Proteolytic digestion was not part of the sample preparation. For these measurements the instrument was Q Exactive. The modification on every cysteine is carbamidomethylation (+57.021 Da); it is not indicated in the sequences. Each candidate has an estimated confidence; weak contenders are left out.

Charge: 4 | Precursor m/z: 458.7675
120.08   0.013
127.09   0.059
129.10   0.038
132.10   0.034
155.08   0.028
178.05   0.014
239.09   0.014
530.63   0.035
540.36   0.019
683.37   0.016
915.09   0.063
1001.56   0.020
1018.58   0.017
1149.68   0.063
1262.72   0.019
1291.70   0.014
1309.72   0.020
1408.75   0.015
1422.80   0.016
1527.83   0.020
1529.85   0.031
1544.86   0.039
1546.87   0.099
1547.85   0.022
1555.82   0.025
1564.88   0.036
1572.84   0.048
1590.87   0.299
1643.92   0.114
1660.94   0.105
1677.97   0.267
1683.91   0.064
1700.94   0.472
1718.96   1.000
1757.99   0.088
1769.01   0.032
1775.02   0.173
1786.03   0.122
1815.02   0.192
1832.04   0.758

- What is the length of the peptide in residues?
  It has 15 residues.

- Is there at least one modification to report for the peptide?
  No.

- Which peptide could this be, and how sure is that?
  GPVRLCPGRIRYFKI (firm)

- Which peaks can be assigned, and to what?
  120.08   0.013 [F immonium]
127.09   0.059 [a2+]
129.10   0.038 [?]
132.10   0.034 [y1+]
155.08   0.028 [b2+]
178.05   0.014 [?]
239.09   0.014 [?]
530.63   0.035 [?]
540.36   0.019 [?]
683.37   0.016 [b6+]
915.09   0.063 [?]
1001.56   0.020 [?]
1018.58   0.017 [?]
1149.68   0.063 [y9+]
1262.72   0.019 [b11+]
1291.70   0.014 [?]
1309.72   0.020 [y10+]
1408.75   0.015 [b12-NH3+]
1422.80   0.016 [y11+]
1527.83   0.020 [?]
1529.85   0.031 [?]
1544.86   0.039 [a13+]
1546.87   0.099 [?]
1547.85   0.022 [?]
1555.82   0.025 [b13-NH3+]
1564.88   0.036 [?]
1572.84   0.048 [b13+]
1590.87   0.299 [?]
1643.92   0.114 [?]
1660.94   0.105 [y13-NH3+]
1677.97   0.267 [y13+]
1683.91   0.064 [b14-NH3+]
1700.94   0.472 [b14+]
1718.96   1.000 [?]
1757.99   0.088 [y14-NH3+]
1769.01   0.032 [?]
1775.02   0.173 [y14+]
1786.03   0.122 [?]
1815.02   0.192 [?]
1832.04   0.758 [precursor+]

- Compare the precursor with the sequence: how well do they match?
  The calculated m/z comes out at 458.7674, for an error of +0.3 ppm.

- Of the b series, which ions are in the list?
  b2, b6, b11, b13 and b14.

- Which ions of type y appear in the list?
  y1, y9, y10, y11, y13 and y14.